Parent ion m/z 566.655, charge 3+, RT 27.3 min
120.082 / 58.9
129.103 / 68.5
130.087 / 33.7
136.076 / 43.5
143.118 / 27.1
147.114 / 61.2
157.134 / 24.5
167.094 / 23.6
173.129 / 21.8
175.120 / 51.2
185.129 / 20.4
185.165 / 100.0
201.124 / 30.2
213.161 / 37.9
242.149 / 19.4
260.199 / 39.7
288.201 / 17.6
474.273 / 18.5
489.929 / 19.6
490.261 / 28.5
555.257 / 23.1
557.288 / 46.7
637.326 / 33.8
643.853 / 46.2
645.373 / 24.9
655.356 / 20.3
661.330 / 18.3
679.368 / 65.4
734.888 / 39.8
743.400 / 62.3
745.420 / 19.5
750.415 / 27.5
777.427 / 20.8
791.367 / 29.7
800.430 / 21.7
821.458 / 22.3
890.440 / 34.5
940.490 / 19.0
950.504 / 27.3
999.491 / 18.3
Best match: VLQAGSSRPWQEVLK (prob. 0.90)
Calculated monoisotopic mass: 1696.9261 Da
Matched intensity: 41%
Protein match: Angiotensin-converting enzyme (ACE, P12821)
Residues: 572-586
Observed mass: 1696.943 Da
Order not fixed by the main ion series: V1-L2, G5-V13
Peak annotations: 129.103 = y1-18 | 130.087 = y1-17 | 147.114 = y1 | 185.165 = a2 | 213.161 = b2 | 260.199 = y2 | 643.853 = y11(2+) | 679.368 = y12(2+) | 734.888 = y13-17(2+) | 743.400 = y13(2+)

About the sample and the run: The sample was taken from Homo sapiens. The sample: material: kidney biopsy, formalin-fixed paraffin-embedded; clinical group: focal segmental glomerulosclerosis (children). Protease for the digest: trypsin. MS/MS on Q Exactive HF, fragmentation by HCD.